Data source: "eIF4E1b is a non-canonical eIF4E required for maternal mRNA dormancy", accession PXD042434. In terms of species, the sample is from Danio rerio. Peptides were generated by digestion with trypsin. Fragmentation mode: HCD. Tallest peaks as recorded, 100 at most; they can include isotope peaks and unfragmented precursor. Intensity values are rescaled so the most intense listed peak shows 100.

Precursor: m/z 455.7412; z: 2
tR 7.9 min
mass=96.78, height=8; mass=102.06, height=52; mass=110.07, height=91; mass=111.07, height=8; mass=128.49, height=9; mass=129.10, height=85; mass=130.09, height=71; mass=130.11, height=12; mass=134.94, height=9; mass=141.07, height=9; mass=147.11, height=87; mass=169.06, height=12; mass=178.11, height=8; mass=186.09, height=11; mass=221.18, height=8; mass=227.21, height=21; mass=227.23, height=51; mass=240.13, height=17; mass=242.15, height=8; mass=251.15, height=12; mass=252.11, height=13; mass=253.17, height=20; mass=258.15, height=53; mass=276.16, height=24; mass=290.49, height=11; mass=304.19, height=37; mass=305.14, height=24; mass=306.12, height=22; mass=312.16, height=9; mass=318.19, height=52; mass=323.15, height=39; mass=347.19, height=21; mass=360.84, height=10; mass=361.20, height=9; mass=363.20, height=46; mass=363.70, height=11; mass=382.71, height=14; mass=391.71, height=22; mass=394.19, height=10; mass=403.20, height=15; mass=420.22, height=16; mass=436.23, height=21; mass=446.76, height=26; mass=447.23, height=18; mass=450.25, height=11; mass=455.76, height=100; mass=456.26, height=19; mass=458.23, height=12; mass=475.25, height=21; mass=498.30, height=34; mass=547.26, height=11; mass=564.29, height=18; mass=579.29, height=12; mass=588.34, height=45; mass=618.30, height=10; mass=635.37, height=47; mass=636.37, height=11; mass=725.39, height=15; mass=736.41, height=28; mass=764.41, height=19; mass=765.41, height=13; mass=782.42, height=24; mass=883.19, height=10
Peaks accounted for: 102.06: E immonium, 110.07: H immonium, 111.07: H immonium isotope, 129.10: y1-H2O, 130.09: y1-NH3, 130.11: y1-H2O isotope, 147.11: y1, 169.06: b2-NH3, 186.09: b2, 242.15: int LQ, 251.15: int HL, 252.11: int NH, 258.15: y2-H2O, 276.16: y2, 305.14: b3-H2O, 306.12: b3-NH3, 323.15: b3, 347.19: y3, 363.20: y6++, 363.70: y6++ isotope, 420.22: y7++, 436.23: b4, 447.23: prec-NH3++, 450.25: int HLQA, 458.23: y4-NH3, 475.25: y4, 547.26: b5-NH3, 564.29: b5, 588.34: y5, 618.30: b6-NH3, 725.39: y6
First choice: ANHLQAEK (confidence 0.99)
Modifications: none; Chemical formula: C38H63N13O13; Precursor error: +1.1 ppm; Explained intensity: 56%; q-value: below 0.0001; Protein's organism: Danio rerio; Order not shown by the fragments: none